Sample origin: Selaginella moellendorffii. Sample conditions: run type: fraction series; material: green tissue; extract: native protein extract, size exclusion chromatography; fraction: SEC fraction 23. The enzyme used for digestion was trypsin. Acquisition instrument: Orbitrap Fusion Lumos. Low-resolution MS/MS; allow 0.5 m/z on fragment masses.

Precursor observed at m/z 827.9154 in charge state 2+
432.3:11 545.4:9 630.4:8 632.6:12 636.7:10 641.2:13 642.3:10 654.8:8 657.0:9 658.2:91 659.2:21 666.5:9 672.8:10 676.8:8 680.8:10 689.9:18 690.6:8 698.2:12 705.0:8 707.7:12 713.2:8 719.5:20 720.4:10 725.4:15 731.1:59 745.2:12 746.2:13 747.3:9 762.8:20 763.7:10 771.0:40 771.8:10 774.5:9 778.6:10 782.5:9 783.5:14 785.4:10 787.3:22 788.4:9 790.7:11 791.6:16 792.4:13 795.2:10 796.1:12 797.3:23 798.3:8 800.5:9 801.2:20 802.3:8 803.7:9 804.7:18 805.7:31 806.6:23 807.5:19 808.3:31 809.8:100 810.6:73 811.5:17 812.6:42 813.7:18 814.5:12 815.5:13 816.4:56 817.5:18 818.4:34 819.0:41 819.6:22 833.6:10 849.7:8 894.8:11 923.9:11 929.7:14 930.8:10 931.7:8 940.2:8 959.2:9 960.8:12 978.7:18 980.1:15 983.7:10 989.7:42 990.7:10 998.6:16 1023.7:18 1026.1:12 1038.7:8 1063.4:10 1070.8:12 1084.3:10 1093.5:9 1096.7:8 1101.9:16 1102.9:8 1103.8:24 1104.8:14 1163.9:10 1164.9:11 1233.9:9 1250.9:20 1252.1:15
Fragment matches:
  432.3 y3
  545.4 y4
  632.6 y5
  666.5 b5
  719.5 y6
  720.4 y6 iso1
  819.0 prec-H2O^2
  833.6 y7
  989.7 y9
  990.7 y9 iso1
  1023.7 b9
  1103.8 y10
  1104.8 y10 iso1
  1250.9 y11
  1252.1 y11 iso1
Proposed sequence: IYQFNGVNSSIQER
Conf.: 99%
Molecular formula: C72H111N21O24
Monoisotopic mass: 1653.8111 Da
Mass error: +3.1 ppm
Share of listed intensity explained: 15%